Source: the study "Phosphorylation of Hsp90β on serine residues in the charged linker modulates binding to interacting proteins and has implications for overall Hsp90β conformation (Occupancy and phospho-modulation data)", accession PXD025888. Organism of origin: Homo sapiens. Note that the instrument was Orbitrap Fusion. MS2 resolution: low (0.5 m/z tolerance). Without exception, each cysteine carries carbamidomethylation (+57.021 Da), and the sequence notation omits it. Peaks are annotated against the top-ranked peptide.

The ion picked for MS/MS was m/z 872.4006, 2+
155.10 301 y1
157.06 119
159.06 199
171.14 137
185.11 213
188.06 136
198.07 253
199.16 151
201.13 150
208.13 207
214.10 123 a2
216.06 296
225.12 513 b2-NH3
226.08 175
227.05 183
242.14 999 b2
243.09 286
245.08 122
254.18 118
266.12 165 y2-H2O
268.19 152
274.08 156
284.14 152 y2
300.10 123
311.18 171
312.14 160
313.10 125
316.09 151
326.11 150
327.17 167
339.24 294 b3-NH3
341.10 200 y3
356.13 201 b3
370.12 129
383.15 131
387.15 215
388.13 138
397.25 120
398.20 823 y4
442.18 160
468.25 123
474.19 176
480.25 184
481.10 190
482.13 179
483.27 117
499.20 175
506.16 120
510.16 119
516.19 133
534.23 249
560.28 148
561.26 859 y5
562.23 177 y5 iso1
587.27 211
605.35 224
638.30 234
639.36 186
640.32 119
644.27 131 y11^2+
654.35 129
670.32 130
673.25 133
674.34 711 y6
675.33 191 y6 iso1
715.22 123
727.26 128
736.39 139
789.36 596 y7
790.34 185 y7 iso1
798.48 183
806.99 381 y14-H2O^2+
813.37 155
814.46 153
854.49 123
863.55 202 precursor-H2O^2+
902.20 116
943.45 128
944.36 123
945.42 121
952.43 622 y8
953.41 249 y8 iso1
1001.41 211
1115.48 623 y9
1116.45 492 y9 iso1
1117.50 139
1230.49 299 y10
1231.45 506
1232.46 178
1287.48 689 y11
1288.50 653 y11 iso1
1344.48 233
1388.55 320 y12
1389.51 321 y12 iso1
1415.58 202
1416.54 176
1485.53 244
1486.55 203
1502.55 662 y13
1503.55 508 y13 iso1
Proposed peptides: {"IQNTGDYYDLYGGEK[+8.0142]": "99%"}
Modifications: a heavy SILAC label on K15; Error: -0.7 ppm; Bonds covered: 13 of 14; Protein match: Tyrosine-protein phosphatase non-receptor type 11 (PTPN11, Q06124); Organism: Homo sapiens; Stretches of unproven order: I1-Q2